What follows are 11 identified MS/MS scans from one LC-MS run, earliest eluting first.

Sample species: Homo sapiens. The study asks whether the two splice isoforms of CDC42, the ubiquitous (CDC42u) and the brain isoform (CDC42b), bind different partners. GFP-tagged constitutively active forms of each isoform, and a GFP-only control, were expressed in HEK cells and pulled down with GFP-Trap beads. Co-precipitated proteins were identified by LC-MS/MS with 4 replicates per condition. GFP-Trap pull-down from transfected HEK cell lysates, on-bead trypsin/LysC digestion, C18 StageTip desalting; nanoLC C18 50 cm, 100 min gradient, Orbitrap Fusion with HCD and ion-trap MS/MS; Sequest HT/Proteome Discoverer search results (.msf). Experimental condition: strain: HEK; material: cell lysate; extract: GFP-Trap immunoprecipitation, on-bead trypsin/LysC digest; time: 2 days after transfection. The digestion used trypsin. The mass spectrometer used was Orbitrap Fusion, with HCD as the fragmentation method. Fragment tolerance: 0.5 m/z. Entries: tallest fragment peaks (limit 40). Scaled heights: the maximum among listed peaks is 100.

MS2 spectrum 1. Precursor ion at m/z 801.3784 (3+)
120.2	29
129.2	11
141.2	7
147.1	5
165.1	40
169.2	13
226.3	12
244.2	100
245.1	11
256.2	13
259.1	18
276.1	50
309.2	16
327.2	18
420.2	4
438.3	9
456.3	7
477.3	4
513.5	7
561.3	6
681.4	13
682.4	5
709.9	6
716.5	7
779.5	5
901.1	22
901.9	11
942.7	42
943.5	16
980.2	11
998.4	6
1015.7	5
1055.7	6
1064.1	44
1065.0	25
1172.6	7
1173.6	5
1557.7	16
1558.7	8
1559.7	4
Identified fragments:
imm F: 120.2
y1-H2O: 129.2
y1: 147.1
y2-H2O: 226.3
y2: 244.2
b2-NH3: 259.1
b2: 276.1
y4-H2O: 438.3
y6: 681.4
y21(3+): 709.9
y17(2+) or b18-H2O(2+): 901.1
y19(2+): 980.2
y9: 998.4
y20(2+): 1015.7
y21(2+): 1064.1
y11: 1172.6
y11 13C: 1173.6
Rank 1: FQPASAPAEDCISSSTEPKPDPK
Estimated probability: 0.90
Runners-up: none

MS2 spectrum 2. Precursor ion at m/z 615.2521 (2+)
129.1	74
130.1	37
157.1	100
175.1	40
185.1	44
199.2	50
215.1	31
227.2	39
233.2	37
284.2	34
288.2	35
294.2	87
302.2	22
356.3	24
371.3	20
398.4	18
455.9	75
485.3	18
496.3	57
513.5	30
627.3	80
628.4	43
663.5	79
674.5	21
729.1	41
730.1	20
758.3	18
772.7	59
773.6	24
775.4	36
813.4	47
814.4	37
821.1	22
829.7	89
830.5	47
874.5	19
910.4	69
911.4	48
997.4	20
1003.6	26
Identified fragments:
y1-H2O: 129.1
b2-H2O: 215.1
b2: 233.2
y2: 294.2
b3-H2O: 302.2
y6-H2O(2+): 398.4
y7(2+): 455.9
y4: 496.3
y5: 627.3
y5 13C: 628.4
y6: 813.4
y7: 910.4
y7 13C: 911.4
y8: 997.4
Rank 1: ECSPWMSDFK
Estimated probability: 0.90
Runners-up: none

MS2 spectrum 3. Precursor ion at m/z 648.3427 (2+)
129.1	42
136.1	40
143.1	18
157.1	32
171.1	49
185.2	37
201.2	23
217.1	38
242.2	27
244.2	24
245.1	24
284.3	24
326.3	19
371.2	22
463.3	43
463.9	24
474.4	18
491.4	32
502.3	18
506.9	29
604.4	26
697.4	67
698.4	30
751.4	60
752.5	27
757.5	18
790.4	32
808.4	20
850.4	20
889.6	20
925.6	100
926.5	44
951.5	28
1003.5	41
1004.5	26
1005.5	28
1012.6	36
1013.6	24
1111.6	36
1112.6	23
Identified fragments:
a2: 157.1
b2: 185.2
b3: 242.2
y2-H2O: 244.2
y2-NH3: 245.1
y5: 491.4
y6: 604.4
y7: 751.4
y7 13C: 752.5
y8: 850.4
y9: 951.5
y11: 1111.6
y11 13C: 1112.6
Rank 1: LAGCTVFITGASR
Estimated probability: 0.90
Runners-up: none

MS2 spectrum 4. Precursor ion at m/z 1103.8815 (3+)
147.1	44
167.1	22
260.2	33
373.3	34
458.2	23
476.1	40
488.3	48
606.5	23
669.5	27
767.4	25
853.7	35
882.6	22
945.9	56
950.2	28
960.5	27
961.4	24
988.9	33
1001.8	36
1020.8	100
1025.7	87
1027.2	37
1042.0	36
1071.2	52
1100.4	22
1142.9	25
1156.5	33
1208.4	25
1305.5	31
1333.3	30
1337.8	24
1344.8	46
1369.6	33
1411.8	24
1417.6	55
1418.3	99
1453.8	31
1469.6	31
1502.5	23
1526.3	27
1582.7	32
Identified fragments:
y1: 147.1
y2: 260.2
y3: 373.3
b5-H2O: 458.2
b5: 476.1
y4: 488.3
b18-H2O(2+): 882.6
y26(3+): 945.9
y28(3+): 1001.8
y29(3+): 1020.8
y21(2+): 1208.4
y23(2+): 1305.5
y25(2+): 1369.6
b27(2+): 1411.8
y26(2+): 1417.6
b28(2+): 1469.6
b30(2+): 1582.7
Rank 1: SYGPAPGAGHVQEESNLSLQALESRQDDILK
Estimated probability: 0.90
Runners-up: none

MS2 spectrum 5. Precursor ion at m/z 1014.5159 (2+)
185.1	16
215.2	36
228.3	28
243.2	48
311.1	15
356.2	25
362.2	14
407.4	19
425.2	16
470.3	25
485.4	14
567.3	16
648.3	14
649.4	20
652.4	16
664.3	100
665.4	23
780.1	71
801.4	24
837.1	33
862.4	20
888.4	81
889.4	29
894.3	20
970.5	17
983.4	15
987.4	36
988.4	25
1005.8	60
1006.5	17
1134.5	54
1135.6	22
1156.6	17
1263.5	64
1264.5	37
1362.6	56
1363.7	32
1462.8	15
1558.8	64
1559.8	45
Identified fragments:
a2: 215.2
b2: 243.2
b3: 356.2
y3-NH3: 362.2
b4: 470.3
y9-H2O(2+): 485.4
b5 or y5: 567.3
b6-H2O: 648.3
b6-NH3: 649.4
y6: 664.3
y6 13C: 665.4
y14(2+): 780.1
y7: 801.4
y15(2+): 837.1
y8: 888.4
y8 13C: 889.4
b8: 894.3
y9: 987.4
y9 13C: 988.4
precursor-H2O(2+): 1005.8
y10: 1134.5
y10 13C: 1135.6
y11: 1263.5
y11 13C: 1264.5
y12: 1362.6
y12 13C: 1363.7
y14: 1558.8
y14 13C: 1559.8
Rank 1: ELLNPVVEFVSHPSTTCR
Estimated probability: 0.90
Runners-up: none

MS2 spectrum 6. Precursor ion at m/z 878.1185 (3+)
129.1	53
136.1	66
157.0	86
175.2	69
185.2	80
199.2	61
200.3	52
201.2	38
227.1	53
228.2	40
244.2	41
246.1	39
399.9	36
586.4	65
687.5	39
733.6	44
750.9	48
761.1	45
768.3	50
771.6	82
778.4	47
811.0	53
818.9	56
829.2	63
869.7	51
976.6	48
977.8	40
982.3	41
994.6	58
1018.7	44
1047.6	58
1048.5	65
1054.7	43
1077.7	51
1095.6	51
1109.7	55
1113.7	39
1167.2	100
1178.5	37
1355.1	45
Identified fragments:
y1-H2O: 129.1
b2: 244.2
b7: 768.3
b16(2+): 829.2
y9: 976.6
b9: 994.6
y10: 1047.6
b10: 1095.6
Rank 1: NERPDGVLLTFGGQTALNCGVELTK
Estimated probability: 0.90
Runners-up: none

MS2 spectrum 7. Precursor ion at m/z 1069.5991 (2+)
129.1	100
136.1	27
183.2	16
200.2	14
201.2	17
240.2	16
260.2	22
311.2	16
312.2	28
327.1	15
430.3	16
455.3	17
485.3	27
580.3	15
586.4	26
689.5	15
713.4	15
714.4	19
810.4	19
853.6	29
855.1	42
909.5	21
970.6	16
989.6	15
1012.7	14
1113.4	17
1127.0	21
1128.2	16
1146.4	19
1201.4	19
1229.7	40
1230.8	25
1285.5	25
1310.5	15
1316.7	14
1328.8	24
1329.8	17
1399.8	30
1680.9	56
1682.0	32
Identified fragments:
y1-H2O: 129.1
b2: 201.2
y2: 260.2
b3-H2O: 312.2
y4: 430.3
b8: 810.4
y8: 853.6
b17(2+): 855.1
b9: 909.5
y12: 1229.7
y12 13C: 1230.8
b13: 1285.5
y13: 1328.8
y13 13C: 1329.8
y14: 1399.8
y17: 1680.9
y17 13C: 1682.0
Rank 1: [+42.0106]-ASEKPLAAVTCTAPVNIAVIK
Estimated probability: 0.90
Runners-up: none

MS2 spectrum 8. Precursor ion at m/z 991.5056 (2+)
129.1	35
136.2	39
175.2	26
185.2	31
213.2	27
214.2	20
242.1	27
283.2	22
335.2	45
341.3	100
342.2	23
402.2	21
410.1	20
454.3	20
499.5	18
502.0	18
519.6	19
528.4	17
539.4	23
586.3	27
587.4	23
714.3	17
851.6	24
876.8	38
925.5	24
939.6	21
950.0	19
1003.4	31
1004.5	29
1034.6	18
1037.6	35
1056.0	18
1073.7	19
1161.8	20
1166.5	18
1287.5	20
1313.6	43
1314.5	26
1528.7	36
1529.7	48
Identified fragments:
y1-H2O: 129.1
a2: 185.2
b2: 213.2
y3: 335.2
b3: 341.3
b4: 454.3
y9(2+): 519.6
y8: 851.6
y9: 1037.6
y10: 1166.5
y11: 1313.6
y11 13C: 1314.5
y13: 1528.7
Rank 1: VIQISQFEWNSMALSTK
Estimated probability: 0.99
Runners-up: none

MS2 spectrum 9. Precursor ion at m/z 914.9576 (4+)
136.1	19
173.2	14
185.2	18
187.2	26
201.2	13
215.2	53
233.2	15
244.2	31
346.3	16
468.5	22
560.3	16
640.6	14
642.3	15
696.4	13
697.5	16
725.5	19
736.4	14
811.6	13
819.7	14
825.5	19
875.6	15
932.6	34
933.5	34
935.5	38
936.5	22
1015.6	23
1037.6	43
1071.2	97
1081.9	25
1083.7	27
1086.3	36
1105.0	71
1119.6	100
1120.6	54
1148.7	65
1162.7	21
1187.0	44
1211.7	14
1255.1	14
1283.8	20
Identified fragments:
imm Y: 136.1
a2: 187.2
b2: 215.2
y2: 244.2
b3: 346.3
y9(2+): 468.5
y11(2+): 560.3
y7: 725.5
y24(3+): 875.6
y9: 935.5
y9 13C: 936.5
y28(3+): 1037.6
y30(3+): 1105.0
y11: 1119.6
y11 13C: 1120.6
y31(3+): 1148.7
y32(3+): 1187.0
Rank 1: VDMTTEEIDALVHREIISHNAYPSPLGYGGFPK
Estimated probability: 0.90
Runners-up: none

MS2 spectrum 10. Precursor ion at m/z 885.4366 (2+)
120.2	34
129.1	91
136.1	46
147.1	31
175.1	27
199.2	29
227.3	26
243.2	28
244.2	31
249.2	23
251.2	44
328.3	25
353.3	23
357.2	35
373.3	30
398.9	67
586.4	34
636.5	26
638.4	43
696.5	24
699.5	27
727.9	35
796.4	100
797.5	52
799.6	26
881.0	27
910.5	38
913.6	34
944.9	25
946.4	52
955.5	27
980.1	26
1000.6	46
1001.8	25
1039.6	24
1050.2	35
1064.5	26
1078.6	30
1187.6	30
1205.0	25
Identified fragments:
y1-H2O: 129.1
y1: 147.1
b2-NH3 or y2-NH3: 227.3
y2 or b2: 244.2
y3: 373.3
b5: 586.4
y6-H2O: 696.5
b12(2+): 699.5
b9-NH3: 1039.6
Rank 1: ENNNNNEKVLDLEPK
Estimated probability: 0.90
Runners-up: none

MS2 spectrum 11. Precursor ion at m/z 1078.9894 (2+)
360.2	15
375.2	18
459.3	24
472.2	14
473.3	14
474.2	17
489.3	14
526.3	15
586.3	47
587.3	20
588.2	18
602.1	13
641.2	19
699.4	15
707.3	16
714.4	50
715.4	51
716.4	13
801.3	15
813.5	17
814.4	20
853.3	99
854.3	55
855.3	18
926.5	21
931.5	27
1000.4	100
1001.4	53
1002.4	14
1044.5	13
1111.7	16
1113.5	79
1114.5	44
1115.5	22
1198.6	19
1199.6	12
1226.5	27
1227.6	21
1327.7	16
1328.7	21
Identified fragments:
b4: 360.2
b5: 459.3
y4: 526.3
b6: 588.2
y5: 641.2
b8-NH3: 801.3
y7: 853.3
y7 13C: 854.3
b9: 931.5
y8: 1000.4
y8 13C: 1001.4
b10: 1044.5
y9: 1113.5
y9 13C: 1114.5
y10: 1226.5
y10 13C: 1227.6
Rank 1: TSGNVEDDLIIFPDDCEFK
Estimated probability: 0.90
Runners-up: none